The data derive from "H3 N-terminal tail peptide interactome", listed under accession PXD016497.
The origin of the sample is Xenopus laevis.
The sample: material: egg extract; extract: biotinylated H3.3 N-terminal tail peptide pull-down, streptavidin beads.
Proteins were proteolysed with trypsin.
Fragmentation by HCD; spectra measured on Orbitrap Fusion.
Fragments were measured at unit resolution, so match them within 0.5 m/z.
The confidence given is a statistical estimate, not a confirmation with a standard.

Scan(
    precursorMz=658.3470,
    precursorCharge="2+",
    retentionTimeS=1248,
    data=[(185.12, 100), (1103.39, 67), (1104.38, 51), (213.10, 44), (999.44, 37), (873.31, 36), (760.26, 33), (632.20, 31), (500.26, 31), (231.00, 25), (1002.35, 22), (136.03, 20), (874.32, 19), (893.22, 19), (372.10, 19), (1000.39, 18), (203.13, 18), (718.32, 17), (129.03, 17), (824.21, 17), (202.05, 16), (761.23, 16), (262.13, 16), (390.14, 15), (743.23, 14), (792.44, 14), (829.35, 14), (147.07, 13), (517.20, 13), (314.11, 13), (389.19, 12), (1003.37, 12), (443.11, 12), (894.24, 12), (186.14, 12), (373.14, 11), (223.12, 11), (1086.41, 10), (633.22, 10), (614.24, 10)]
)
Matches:
- VITELQDQNQK, almost certain, 99%
Chemical formula: C55H94N16O21
Precursor mass error: +1.1 ppm
Cleavages seen: 8 of 10
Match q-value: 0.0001
Measured neutral mass: 1314.679 Da
Residues the ladder does not order: V1-I2, N9-Q10
Interpreted peaks: y1-H2O = 129.03; y1 = 147.07; a2 = 185.12; b2 = 213.10; b3 = 314.11; y3-NH3 = 372.10; y3 = 389.19; b4 = 443.11; y4 = 517.20; y5-H2O = 614.24; y5 = 632.20; y5 iso1 = 633.22; y6-NH3 = 743.23; y6 = 760.26; y6 iso1 = 761.23; y7 = 873.31; y7 iso1 = 874.32; y8 = 1002.35; y8 iso1 = 1003.37; y9-NH3 = 1086.41; y9 = 1103.39; y9 iso1 = 1104.38